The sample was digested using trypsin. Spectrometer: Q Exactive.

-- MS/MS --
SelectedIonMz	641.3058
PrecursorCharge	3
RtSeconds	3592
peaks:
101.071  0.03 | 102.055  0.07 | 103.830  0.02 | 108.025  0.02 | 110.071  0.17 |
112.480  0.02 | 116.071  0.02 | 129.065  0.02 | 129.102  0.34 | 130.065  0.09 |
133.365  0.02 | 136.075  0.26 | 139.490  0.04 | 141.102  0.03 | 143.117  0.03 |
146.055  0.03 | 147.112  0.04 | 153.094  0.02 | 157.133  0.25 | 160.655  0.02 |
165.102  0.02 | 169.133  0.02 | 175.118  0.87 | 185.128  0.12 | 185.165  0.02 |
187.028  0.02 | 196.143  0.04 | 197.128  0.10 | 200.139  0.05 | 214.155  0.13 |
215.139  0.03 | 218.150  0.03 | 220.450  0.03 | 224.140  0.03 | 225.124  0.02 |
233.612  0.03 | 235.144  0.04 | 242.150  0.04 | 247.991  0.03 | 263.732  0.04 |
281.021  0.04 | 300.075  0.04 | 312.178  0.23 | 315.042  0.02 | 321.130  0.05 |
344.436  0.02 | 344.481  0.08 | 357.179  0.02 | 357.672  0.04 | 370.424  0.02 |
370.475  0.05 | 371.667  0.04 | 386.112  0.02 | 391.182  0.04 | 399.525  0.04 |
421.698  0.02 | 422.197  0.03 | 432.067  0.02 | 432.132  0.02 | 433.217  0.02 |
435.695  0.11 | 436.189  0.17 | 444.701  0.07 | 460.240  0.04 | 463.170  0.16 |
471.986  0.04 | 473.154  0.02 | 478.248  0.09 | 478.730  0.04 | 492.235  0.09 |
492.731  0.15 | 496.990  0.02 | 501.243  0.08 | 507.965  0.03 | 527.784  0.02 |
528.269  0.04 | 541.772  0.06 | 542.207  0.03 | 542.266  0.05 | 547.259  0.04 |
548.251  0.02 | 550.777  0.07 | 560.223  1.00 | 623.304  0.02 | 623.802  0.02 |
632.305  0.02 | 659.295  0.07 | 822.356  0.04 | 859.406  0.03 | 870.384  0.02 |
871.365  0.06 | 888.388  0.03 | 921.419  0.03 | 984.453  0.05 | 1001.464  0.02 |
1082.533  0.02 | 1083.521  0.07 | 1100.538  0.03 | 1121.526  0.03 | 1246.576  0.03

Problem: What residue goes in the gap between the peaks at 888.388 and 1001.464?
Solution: The gap equals 113.076 and corresponds to leucine or isoleucine (L/I), which has a residue mass of 113.084.

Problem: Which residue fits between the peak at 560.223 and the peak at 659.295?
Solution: Here the gap is 99.072, a match for valine (V) with its residue mass of 99.068.

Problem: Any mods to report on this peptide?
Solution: Yes. What should be reported: trioxidation on C14.

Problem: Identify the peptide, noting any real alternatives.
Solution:
  QLAHDGHELVYVPC(triox)HR (good, 90%)

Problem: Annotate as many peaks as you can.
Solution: 101.071 is a1 | 102.055 is E immonium | 110.071 is H immonium | 136.075 is Y immonium | 157.133 is LA-CO internal | 169.133 is VP-CO internal | 175.118 is y1 | 185.128 is LA internal | 197.128 is VP internal | 214.155 is a2 | 224.140 is b2-H2O | 225.124 is b2-NH3 | 242.150 is b2 | 312.178 is y2 | 371.667 is b7-NH3 2+ | 386.112 is PC(triox)H internal | 433.217 is b4-NH3 | 435.695 is b8-H2O 2+ | 436.189 is b8-NH3 2+ | 444.701 is b8 2+ | 463.170 is y3 | 492.235 is b9-H2O 2+ | 492.731 is b9-NH3 2+ | 501.243 is b9 2+ | 541.772 is b10-H2O 2+ | 542.266 is b10-NH3 2+ | 547.259 is b5-H2O | 548.251 is b5-NH3 | 550.777 is b10 2+ | 560.223 is y4 | 623.304 is b11-H2O 2+ | 623.802 is b11-NH3 2+ | 632.305 is b11 2+ | 659.295 is y5 | 822.356 is y6 | 870.384 is b8-H2O | 871.365 is b8-NH3 | 888.388 is b8 | 921.419 is y7 | 984.453 is b9-NH3 | 1001.464 is b9 | 1082.533 is b10-H2O | 1083.521 is b10-NH3 | 1100.538 is b10 | 1246.576 is b11-NH3

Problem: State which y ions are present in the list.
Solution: y1, y2, y3, y4, y5, y6 and y7.

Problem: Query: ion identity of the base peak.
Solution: It is y4 at m/z 560.223: the last 4 residues (PCHR), charge 1+.

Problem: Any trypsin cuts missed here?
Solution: No.

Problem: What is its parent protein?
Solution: Glycerol-3-phosphate acyltransferase (plsB, P58130, Escherichia coli), residues 292 to 307.